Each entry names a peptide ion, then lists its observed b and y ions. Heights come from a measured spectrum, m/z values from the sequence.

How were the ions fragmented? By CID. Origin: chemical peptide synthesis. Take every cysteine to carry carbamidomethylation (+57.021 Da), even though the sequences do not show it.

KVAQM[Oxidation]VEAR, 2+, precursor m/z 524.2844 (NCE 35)
175.119:34 y1;228.171:19 b2;246.156:88 y2;299.208:10 b3
375.184:13 y6^2+;375.199:13 y3;410.703:18 y7^2+;437.229:4 b8^2+
460.237:30 y8^2+;474.267:26 y4;574.302:4 b5;621.302:20 y5
673.370:16 b6;749.361:17 y6;802.413:98 b7;820.398:100 y7
873.450:30 b8;919.467:64 y8

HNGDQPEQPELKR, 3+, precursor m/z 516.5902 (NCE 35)
152.111:1 y2^2+;155.069:1 b3^2+;175.119:4 y1;208.653:2 y3^2+
212.582:1 b4^2+;252.109:9 b2;273.174:1 y4^2+;276.612:2 b5^2+
303.214:4 y2;309.131:1 b3;321.700:32 y5^2+;325.138:9 b6^2+
385.730:6 y6^2+;389.659:14 b7^2+;416.298:9 y3;424.158:20 b4
450.251:1 y7^2+;453.689:4 b8^2+;498.777:32 y8^2+;545.341:8 y4
552.216:79 b5;562.807:14 y9^2+;566.736:1 b10^2+;620.320:1 y10^2+
623.278:1 b11^2+;642.393:100 y5;648.831:29 y11^2+;649.269:29 b6
687.326:1 b12^2+;705.852:24 y12^2+;770.452:24 y6;778.311:24 b7
899.495:3 y7;906.370:12 b8;996.547:3 y8;1003.423:1 b9
1124.606:1 y9;1132.465:1 b10;1245.549:1 b11

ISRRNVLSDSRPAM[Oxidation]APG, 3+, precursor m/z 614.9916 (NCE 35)
173.092:2 y2;201.123:1 b2;244.129:2 y3;257.166:2 b4^2+
314.188:5 b5^2+;357.224:1 b3;358.181:1 y7^2+;363.722:2 b6^2+
420.264:4 b7^2+;459.211:1 y9^2+;462.202:1 y5;463.780:2 b8^2+
513.326:3 b4;521.294:100 b9^2+;559.254:5 y6;559.269:5 y11^2+
564.810:3 b10^2+;608.803:15 y12^2+;627.369:1 b5;642.860:6 b11^2+
691.387:1 b12^2+;715.356:1 y7;726.437:1 b6;743.875:3 y14^2+
800.423:3 b14^2+;802.388:42 y8;821.926:2 y15^2+;835.941:5 b15^2+
839.521:1 b7;865.442:1 y16^2+;884.468:1 b16^2+;917.415:2 y9
926.553:1 b8;1004.447:4 y10;1041.580:2 b9;1117.531:2 y11
1128.612:1 b10;1216.599:1 y12;1330.642:1 y13

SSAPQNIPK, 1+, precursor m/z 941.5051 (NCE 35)
343.161:1 b4;357.250:8 y3;471.220:19 b5;471.293:19 y4
585.263:12 b6;599.351:1 y5;696.404:70 y6;698.347:100 b7
767.441:13 y7;795.400:3 b8;854.473:1 y8

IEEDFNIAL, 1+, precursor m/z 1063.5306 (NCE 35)
372.177:1 b3;430.266:1 y4;487.203:3 b4;577.334:1 y5
634.272:3 b5;692.361:1 y6;748.315:20 b6;821.404:2 y7
861.399:100 b7;932.436:54 b8;950.447:2 y8

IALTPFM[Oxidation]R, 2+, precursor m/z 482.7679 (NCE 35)
175.119:1 y1;185.128:27 b2;283.641:11 y4^2+;298.213:22 b3
322.154:1 y2;334.165:2 y5^2+;390.707:68 y6^2+;399.260:48 b4
426.226:4 y7^2+;469.223:2 y3;496.313:1 b5;566.276:100 y4
643.381:1 b6;667.323:78 y5;780.407:55 y6;790.417:1 b7
851.444:7 y7

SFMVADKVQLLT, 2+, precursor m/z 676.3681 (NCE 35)
233.150:2 y2;235.108:1 b2;346.234:1 y3;351.231:1 y6^2+
366.148:3 b3;390.191:1 b7^2+;408.745:1 y7^2+;439.726:1 b8^2+
444.263:1 y8^2+;465.217:4 b4;474.292:2 y4;493.798:1 y9^2+
503.755:3 b9^2+;536.254:2 b5;559.318:4 y10^2+;560.297:58 b10^2+
573.361:1 y5;616.839:100 b11^2+;651.281:4 b6;701.456:1 y6
779.376:2 b7;816.483:3 y7;878.444:5 b8;887.520:5 y8
986.588:2 y9;1006.503:10 b9;1117.629:1 y10;1119.587:19 b10
1232.671:1 b11;1264.697:1 y11

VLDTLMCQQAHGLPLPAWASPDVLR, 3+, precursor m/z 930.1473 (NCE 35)
288.203:1 y2;300.179:1 y5^2+;328.187:2 b3;379.214:2 y7^2+
387.271:4 y3;429.234:3 b4;472.253:2 y8^2+;502.298:2 y4
507.772:2 y9^2+;542.318:8 b5;556.298:64 y10^2+;599.351:18 y5
649.305:2 b11^2+;661.367:67 y12^2+;673.359:4 b6;677.816:18 b12^2+
686.383:41 y6;717.909:6 y13^2+;734.358:34 b13^2+;746.420:3 y14^2+
757.420:32 y7;782.884:13 b14^2+;814.949:6 y15^2+;833.390:4 b7
839.426:55 b15^2+;850.468:9 y16^2+;914.497:10 y17^2+;923.471:1 b17^2+
943.500:30 y8;961.448:4 b8;978.526:5 y18^2+;1014.537:9 y9
1016.511:18 b18^2+;1052.029:25 b19^2+;1058.542:20 y19^2+;1089.507:3 b9
1095.545:18 b20^2+;1111.589:100 y10;1124.062:26 y20^2+;1160.544:5 b10
1180.604:9 y21^2+;1201.585:3 b22^2+;1224.674:5 y11;1231.128:2 y22^2+
1251.119:4 b23^2+;1288.641:13 y23^2+;1297.603:2 b11;1307.661:4 b24^2+
1321.726:57 y12;1354.624:2 b12;1434.810:2 y13;1467.708:58 b13
1491.832:1 y14;1564.761:1 b14;1677.845:21 b15;1699.928:1 y16
1845.935:1 b17

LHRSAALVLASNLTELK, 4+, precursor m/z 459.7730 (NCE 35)
136.422:2 b3^3+;147.113:6 y1;165.433:1 b4^3+;189.112:2 b5^3+
195.123:1 y3^2+;204.129:1 b3^2+;245.647:6 y4^2+;250.485:4 b7^3+
251.150:4 b2;260.197:20 y2;283.164:2 b5^2+;283.508:2 b8^3+
302.189:6 y5^2+;318.682:4 b6^2+;321.203:5 b9^3+;344.882:34 b10^3+
359.211:17 y6^2+;373.893:23 b11^3+;375.224:16 b7^2+;389.239:18 y3
402.727:30 y7^2+;407.251:8 b3;411.907:12 b12^3+;424.759:67 b8^2+
438.245:30 y8^2+;449.602:77 b13^3+;481.301:66 b9^2+;483.284:17 b14^3+
490.287:91 y4;494.283:5 b4;494.787:5 y9^2+;516.819:85 b10^2+
526.298:10 b15^3+;529.314:5 y15^3+;544.322:8 y10^2+;560.335:37 b11^2+
563.993:11 b16^3+;565.320:4 b5;575.000:17 y16^3+;600.864:3 y11^2+
603.371:37 y5;617.357:100 b12^2+;636.358:5 b6;636.382:5 y12^2+
673.899:7 b13^2+;715.417:3 y14^2+;717.414:15 y6;724.423:1 b14^2+
749.442:4 b7;793.467:1 y15^2+;804.446:7 y7;845.486:1 b16^2+
848.510:3 b8;861.997:1 y16^2+;875.483:2 y8;961.594:1 b9
988.567:1 y9;1032.631:1 b10

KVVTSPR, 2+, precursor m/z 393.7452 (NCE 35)
175.119:2 y1;228.171:10 b2;258.163:2 b5^2+;272.172:1 y2
280.164:11 y5^2+;306.689:1 b6^2+;327.239:8 b3;359.204:7 y3
428.287:2 b4;460.251:32 y4;515.319:2 b5;559.320:100 y5
612.372:2 b6;658.388:85 y6

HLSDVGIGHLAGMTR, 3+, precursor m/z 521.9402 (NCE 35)
175.119:2 y1;204.107:1 y3^2+;227.108:1 b4^2+;251.150:20 b2
268.136:1 y5^2+;276.167:1 y2;324.679:1 y6^2+;338.182:1 b3
361.695:1 b7^2+;390.206:1 b8^2+;393.208:12 y7^2+;407.207:2 y3
421.719:13 y8^2+;453.209:15 b4;458.735:56 b9^2+;464.229:20 y4
478.261:2 y9^2+;506.771:10 y10^2+;515.277:16 b10^2+;535.266:51 y5
550.796:14 b11^2+;552.278:3 b5;556.306:39 y11^2+;579.307:3 b12^2+
609.299:10 b6;613.819:5 y12^2+;644.827:2 b13^2+;648.350:34 y6
657.335:100 y13^2+;695.351:2 b14^2+;713.877:35 y14^2+;722.383:8 b7
779.405:18 b8;785.409:6 y7;842.430:13 y8;916.464:2 b9
955.514:1 y9;1012.536:1 y10;1029.548:1 b10;1111.604:1 y11
1157.606:1 b12;1226.631:1 y12;1288.647:1 b13